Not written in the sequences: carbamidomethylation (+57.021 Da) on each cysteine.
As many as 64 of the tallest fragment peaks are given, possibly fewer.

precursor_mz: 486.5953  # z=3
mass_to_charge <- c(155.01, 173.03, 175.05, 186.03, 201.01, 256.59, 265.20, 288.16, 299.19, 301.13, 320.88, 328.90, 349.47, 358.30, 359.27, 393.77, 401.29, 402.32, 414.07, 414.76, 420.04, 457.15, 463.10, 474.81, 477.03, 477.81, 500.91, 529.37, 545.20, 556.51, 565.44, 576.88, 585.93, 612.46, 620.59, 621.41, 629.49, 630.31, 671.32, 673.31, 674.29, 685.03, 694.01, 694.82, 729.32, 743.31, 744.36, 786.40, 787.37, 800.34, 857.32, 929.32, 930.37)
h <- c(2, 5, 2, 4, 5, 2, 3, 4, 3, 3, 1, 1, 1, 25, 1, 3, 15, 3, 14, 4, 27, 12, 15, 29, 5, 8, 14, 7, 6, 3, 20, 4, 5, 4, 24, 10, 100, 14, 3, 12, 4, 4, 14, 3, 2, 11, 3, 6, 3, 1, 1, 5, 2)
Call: AEQEREGEKLIR
Conf.: secure
Theoretical neutral mass: 1456.7634 Da; Precursor error: +0.5 ppm; From protein: Interferon-induced GTP-binding protein Mx1 (MX1, P20591); Organism: Homo sapiens; Residues whose order the peaks leave open: R5-E6
Assigned peaks: 629.49 is y(10) 2+, 420.04 is y(10) 3+, 358.30 is y(6) 2+, 565.44 is y(9) 2+, 401.29 is y(3), 463.10 is y(11) 3+, 500.91 is y(8) 2+, 694.01 is y(11) 2+, 743.31 is b(6), 529.37 is y(4), 173.03 is a(2), 929.32 is b(8), 585.93 is b(10) 2+, 201.01 is b(2), 576.88 is b(10)-H2O 2+, 288.16 is y(2), 744.36 is b(6) isotope, 265.20 is y(4) 2+, 402.32 is y(3) isotope, 301.13 is a(3), 175.05 is y(1), 930.37 is b(8) isotope, 800.34 is b(7)

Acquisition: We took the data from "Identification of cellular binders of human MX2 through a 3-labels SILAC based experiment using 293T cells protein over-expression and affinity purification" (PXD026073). The biological material was derived from Homo sapiens. Proteins were proteolysed with trypsin. Instrument: LTQ Orbitrap Velos. Fragment masses are of low resolution, good to about 0.5 m/z.